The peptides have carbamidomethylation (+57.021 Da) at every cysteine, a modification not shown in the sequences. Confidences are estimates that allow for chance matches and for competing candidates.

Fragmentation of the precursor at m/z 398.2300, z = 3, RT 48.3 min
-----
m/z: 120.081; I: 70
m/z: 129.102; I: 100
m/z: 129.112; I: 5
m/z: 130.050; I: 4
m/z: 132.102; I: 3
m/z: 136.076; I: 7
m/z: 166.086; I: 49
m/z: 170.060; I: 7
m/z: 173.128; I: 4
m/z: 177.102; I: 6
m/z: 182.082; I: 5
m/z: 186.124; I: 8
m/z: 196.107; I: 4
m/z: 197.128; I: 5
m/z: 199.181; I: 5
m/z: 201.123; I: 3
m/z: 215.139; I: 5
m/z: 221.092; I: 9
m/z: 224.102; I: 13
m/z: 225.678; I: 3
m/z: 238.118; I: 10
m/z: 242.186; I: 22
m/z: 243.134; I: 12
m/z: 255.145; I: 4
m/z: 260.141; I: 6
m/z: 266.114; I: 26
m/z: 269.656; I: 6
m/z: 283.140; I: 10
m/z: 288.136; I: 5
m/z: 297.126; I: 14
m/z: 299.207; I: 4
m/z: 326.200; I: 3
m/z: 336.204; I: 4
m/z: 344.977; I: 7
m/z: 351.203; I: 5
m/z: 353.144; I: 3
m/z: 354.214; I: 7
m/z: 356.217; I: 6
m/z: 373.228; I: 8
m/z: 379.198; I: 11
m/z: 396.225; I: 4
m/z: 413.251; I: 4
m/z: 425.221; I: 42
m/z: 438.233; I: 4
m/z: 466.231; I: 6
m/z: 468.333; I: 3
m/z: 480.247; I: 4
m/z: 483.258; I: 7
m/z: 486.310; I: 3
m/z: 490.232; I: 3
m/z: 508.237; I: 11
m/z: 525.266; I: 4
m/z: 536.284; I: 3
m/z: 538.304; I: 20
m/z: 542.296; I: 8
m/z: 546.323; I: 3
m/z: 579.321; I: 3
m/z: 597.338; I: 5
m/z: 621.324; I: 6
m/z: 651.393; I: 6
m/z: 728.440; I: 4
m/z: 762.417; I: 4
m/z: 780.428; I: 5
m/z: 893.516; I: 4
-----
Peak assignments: 120.081 [imm. F]; 166.086 [y1]; 425.221 [y3]; 538.304 [y4]; 297.126 [y2]; 283.140 [b3-NH3]; 542.296 [b5]; 373.228 [int. IKM]; 356.217 [int. IEL]; 651.393 [y5]; 269.656 [y4²⁺]; 780.428 [y6]; 299.207 [int. GKI]; 396.225 [b4-NH3]; 525.266 [b5-NH3]; 893.516 [y7]; 762.417 [y6-H2O]; 413.251 [b4]; 486.310 [int. LIKM]; 326.200 [y5²⁺]
Assignment: NGKIELIKMF 0.99
Mods: none
Molecular formula: C55H93N13O14S
Share of listed intensity explained: 42%
Cleavages seen: 7 of 9
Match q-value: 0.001
From protein: Eukaryotic translation initiation factor 3 subunit B (EIF3B, P55884)
Protein's organism: Homo sapiens
Precursor neutral mass: 1191.668 Da
Specificity: one end was not made by the enzyme

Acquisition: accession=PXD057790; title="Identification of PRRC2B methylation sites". Material from Homo sapiens was analysed. Sample conditions: strain: HEK 293T; extract: chymotrypsin digest. Digested with chymotrypsin. MS2 spectra: HCD, acquired on Q Exactive.